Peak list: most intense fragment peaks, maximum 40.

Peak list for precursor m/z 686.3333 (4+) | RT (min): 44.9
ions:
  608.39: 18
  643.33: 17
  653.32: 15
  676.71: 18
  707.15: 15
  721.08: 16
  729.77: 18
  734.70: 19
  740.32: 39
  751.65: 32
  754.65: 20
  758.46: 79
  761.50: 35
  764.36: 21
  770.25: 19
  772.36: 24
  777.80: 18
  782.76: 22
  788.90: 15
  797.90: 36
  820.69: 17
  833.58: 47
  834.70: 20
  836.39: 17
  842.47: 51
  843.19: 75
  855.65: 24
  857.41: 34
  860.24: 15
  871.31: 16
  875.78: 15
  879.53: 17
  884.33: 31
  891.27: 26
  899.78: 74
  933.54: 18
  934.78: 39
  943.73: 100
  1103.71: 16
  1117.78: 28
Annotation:
- b5, 643.33
- b6-H2O, 740.32
- b6, 758.46
- y15++, 842.47
- b7, 857.41
- y16++, 899.78
- y8, 933.54
- y17++, 943.73
Candidate sequences:
- YKTSYDVSDSGQLEHVHRPDPIQA (prob. 90%)
Modified residues: none
Calculated monoisotopic mass: 2741.3045 Da
Share of listed intensity explained: 35%
Backbone bonds with an ion: 6 of 23
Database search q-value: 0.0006
Neutral mass: 2741.304 Da

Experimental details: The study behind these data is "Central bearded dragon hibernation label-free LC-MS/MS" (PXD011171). Organism of origin: Pogona vitticeps. Enzyme: trypsin. Data were collected on Orbitrap Fusion Lumos. Fragment tolerance: 0.5 m/z.